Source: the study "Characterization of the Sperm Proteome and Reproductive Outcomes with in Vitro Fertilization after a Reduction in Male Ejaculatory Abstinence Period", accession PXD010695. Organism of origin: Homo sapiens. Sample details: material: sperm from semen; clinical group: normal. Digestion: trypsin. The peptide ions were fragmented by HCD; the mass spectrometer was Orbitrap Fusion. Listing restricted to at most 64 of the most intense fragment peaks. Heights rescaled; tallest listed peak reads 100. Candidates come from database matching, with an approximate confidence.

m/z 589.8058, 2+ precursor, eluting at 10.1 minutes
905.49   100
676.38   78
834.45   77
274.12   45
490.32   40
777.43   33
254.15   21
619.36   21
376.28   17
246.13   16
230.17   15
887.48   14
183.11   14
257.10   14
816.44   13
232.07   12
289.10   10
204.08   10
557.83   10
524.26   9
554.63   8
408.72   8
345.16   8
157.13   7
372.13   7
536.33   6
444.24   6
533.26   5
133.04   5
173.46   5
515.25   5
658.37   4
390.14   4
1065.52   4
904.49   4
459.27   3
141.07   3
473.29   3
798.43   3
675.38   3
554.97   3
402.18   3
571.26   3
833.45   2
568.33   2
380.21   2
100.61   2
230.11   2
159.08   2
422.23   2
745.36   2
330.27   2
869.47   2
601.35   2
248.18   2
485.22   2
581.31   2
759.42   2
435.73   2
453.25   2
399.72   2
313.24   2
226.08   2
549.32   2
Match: LC(+57.02)AGTGENK(+229.16)
Conf.: 0.99
PTMs: carbamidomethylation on C2 and a TMT 6/10/11-plex tag on K9
Formula: C45[13C]4H84N13[15N]O17S
Theoretical neutral mass: 1177.5964 Da
Precursor mass error: +0.5 ppm
From protein: Lactotransferrin (LTF, P02788)
Location: 191-199
Species: Homo sapiens
Fragment annotation: y1 (376.28) | y2 (490.32) | y3 (619.36) | y4 (676.38) | y5 (777.43) | y6 (834.45) | y7 (905.49) | y7²⁺ (453.25) | y8 (1065.52) | y8²⁺ (533.26) | b2 (274.12) | b3 (345.16) | b4 (402.18) | y2-NH3 (473.29) | y3-H2O (601.35) | y4-H2O (658.37) | y5-H2O (759.42) | y5-H2O²⁺ (380.21) | y6-H2O (816.44) | y6-H2O²⁺ (408.72) | y7-H2O (887.48) | y7-H2O²⁺ (444.24) | y8-H2O²⁺ (524.26) | b5-H2O (485.22) | a2 (246.13) | internal GT-H2O (141.07) | internal GT (159.08) | internal C(+57.02)A-CO (204.08) | internal AGT (230.11) | internal C(+57.02)A (232.07) | internal C(+57.02)AG (289.10) | internal C(+57.02)AGT (390.14) | imm(C(cam)) (133.04) | intact tag (230.17)